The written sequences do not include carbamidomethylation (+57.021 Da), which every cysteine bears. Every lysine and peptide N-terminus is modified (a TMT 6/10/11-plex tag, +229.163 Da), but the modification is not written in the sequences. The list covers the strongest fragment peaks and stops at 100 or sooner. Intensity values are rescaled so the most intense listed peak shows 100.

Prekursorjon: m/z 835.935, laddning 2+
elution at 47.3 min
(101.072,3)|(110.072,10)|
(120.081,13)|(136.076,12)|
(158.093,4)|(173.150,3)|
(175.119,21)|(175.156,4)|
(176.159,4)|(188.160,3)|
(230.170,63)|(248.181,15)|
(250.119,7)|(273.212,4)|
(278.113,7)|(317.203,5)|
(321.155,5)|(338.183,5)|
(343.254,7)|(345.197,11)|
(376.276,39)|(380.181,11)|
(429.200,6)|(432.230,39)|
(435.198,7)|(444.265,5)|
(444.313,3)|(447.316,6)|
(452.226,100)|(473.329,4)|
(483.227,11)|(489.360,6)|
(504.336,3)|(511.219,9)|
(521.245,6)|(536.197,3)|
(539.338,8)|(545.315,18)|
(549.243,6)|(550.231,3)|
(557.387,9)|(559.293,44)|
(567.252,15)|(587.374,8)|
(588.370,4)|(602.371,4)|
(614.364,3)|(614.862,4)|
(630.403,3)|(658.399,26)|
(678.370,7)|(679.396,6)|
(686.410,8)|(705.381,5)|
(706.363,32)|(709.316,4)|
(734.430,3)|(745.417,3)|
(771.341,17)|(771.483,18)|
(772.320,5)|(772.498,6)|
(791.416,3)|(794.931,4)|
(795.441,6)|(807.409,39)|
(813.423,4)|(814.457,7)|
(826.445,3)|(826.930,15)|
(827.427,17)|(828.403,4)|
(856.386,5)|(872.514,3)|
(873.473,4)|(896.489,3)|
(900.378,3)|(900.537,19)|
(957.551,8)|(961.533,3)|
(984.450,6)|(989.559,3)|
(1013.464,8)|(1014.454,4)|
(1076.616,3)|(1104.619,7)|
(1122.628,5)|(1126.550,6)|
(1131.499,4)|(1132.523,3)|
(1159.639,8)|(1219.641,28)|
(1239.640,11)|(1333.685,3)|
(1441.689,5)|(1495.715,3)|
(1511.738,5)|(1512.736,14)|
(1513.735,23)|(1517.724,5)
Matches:
* SDLLLEGFN[+0.9840]NYR, confident
Mods: deamidation on N9 | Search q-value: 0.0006 | Order taken from the database: none
Annotation:
- 120.081: imm F
- 136.076: imm Y
- 158.093: y1-NH3
- 175.119: y1
- 230.170: whole tag
- 250.119: internal NY-CO
- 278.113: internal NY
- 317.203: b1
- 321.155: y2-NH3
- 338.183: y2
- 432.230: b2
- 435.198: y3-NH3
- 452.226: y3
- 545.315: b3
- 549.243: y4-H2O
- 550.231: y4-NH3
- 567.252: y4
- 630.403: a4
- 658.399: b4
- 771.341: y6
- 771.483: b5
- 826.930: precursor-H2O++
- 827.427: precursor-NH3++
- 900.378: y7
- 957.551: b7
- 1013.464: y8
- 1076.616: a8
- 1104.619: b8
- 1126.550: y9
- 1219.641: b9
- 1239.640: y10
- 1333.685: b10

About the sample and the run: Sample species: Rattus norvegicus. Sample conditions: material: adenohypophysis; multiplexed conditions: negative control and GnRH (gonadorelin) treated. The proteins had been digested by trypsin. Instrument used: Q Exactive HF. Fragmentation used: HCD.